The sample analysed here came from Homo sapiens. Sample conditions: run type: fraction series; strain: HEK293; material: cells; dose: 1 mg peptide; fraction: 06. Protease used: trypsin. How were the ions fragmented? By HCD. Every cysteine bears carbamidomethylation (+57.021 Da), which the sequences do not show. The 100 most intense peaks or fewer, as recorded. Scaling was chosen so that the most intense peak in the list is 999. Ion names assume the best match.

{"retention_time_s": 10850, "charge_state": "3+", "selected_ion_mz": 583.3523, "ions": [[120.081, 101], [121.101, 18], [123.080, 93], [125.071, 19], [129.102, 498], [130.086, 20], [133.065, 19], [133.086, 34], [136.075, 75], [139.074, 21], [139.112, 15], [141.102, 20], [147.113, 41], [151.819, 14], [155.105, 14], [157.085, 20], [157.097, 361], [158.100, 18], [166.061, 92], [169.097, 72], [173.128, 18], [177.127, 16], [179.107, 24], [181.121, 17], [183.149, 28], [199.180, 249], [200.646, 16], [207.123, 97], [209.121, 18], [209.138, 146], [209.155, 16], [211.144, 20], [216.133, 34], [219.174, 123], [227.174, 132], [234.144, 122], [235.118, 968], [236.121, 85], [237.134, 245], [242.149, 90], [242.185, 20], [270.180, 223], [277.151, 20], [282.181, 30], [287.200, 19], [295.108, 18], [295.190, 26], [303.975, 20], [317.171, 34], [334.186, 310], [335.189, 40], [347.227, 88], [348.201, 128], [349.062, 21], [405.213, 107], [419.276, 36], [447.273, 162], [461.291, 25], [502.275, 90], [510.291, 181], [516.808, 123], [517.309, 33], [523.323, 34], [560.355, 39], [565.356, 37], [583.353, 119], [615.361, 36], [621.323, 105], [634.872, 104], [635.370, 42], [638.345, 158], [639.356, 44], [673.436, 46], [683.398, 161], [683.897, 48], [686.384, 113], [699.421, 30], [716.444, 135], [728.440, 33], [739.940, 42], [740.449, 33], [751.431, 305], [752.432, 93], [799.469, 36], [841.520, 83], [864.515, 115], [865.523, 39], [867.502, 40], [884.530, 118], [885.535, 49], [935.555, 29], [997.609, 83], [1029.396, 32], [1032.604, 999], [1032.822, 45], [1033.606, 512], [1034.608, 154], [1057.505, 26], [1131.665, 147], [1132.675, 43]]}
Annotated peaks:
* 147.113 = y1 +K
* 234.144 = y2 +S
* 347.227 = y3 +L
* 510.291 = y4 +Y
* 638.345 = y5 +Q
* 751.431 = y6 +L
* 864.515 = y7 +I
* 935.555 = y8 +A
* 1032.604 = y9 +P
* 516.808 = y9^2+
* 1131.665 = y10 +V
* 634.872 = y11^2+ +H
* 683.398 = y12^2+ +P
* 739.940 = y13^2+ +L
* 157.097 = b1 +(+43.01)-L
* 270.180 = b2 +I
* 716.444 = b6
* 884.530 = b8 +PA
* 997.609 = b9 +I
* 130.086 = y1-NH3
* 216.133 = y2-H2O
* 621.323 = y5-NH3
* 129.102 = a1
* 242.185 = a2
* 583.353 = precursor^3+
* 141.102 = int. PA-CO
* 169.097 = int. PA
* 183.149 = int. LP-CO
* 199.180 = int. IL-CO
* 207.123 = int. PH-CO
* 209.138 = int. HV-CO
* 211.144 = int. LP
* 227.174 = int. IL
* 235.118 = int. PH
* 237.134 = int. HV
* 242.149 = int. LQ
* 277.151 = int. YL
* 282.181 = int. PAI
* 334.186 = int. PHV
* 348.201 = int. LPH
* 405.213 = int. LQY
* 447.273 = int. LPHV
* 502.275 = int. PHVPA
* 523.323 = int. PAILQ
* 615.361 = int. PHVPAI
* 686.384 = int. PAILQY
* 136.075 = Y immonium
* 158.100 = b1 13C
* 236.121 = int. PH 13C
* 335.189 = int. PHV 13C
* 517.309 = y9^2+ 13C
* 635.370 = y11^2+ 13C
* 683.897 = y12^2+ 13C
* 752.432 = y6 13C
* 865.523 = y7 13C
* 885.535 = b8 13C
* 1033.606 = y9 13C
* 1034.608 = y9 13C2
* 1132.675 = y10 13C
Shortlist:
#1 (+43.01)-LILPHVPAILQYLSK	99%
Mods: carbamylation on the N-terminus | Formula: C84H138N20O20 | Calculated mass: 1747.0396 Da | Error: -2.6 ppm | Bond coverage: 14 of 14 | From protein: Small subunit processome component 20 homolog (UTP20, O75691) | Residues whose order the peaks leave open: none